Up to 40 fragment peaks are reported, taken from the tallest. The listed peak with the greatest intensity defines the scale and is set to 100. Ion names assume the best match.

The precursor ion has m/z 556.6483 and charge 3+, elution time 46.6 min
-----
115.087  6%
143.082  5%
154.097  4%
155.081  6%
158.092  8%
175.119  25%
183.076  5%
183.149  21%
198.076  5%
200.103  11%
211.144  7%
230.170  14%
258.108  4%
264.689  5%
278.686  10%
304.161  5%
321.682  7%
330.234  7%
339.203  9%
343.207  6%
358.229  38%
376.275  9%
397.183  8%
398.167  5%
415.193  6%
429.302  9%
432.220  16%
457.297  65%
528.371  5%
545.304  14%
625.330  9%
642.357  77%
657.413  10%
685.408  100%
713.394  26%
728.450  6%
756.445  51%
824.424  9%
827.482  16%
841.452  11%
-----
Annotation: y1 +R = 175.119 | y2 +E = 304.161 | y3 +Q = 432.220 | y4 +I = 545.304 | y5 +P = 642.357 | y5 2+ = 321.682 | y6 +A = 713.394 | y7 +Q = 841.452 | b1 +[TMT6plex]-Q = 358.229 | b2 +V = 457.297 | b4 +VE = 685.408 | b5 +A = 756.445 | b6 +A = 827.482 | y1-NH3 = 158.092 | y3-NH3 = 415.193 | y5-NH3 = 625.330 | y7-NH3 = 824.424 | a1 = 330.234 | a2 = 429.302 | a3 = 528.371 | a4 = 657.413 | a5 = 728.450 | internal AA-CO = 115.087 | internal AA = 143.082 | internal PI-CO = 183.149 | internal AQ = 200.103 | internal PI = 211.144 | internal QE = 258.108 | internal PIQ = 339.203 | cleaved tag = 230.170
Top candidate: [TMT6plex]-QVVEAAQAPIQER
Conf.: 0.99
Modified residues: a TMT 6/10/11-plex tag on the N-terminus
Calculated mass: 1666.9205 Da
Error: +1.5 ppm
Intensity explained: 91%
Residues the ladder does not order: V3-E4

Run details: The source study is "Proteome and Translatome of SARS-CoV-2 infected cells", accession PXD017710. The sample material stems from Homo sapiens. Human cells were infected with SARS-CoV-2 and their proteome and translatome were profiled at 2, 6, 10 and 24 hours after infection. Samples were multiplexed with TMT labelling, with a bridge channel of control sample, and the pooled multiplex was fractionated by high-pH reversed-phase chromatography. Conditions of this sample: run type: fraction series; material: cells; fraction: 2. The proteins underwent trypsin digestion. The spectra come from Q Exactive HF, and fragmentation was by HCD.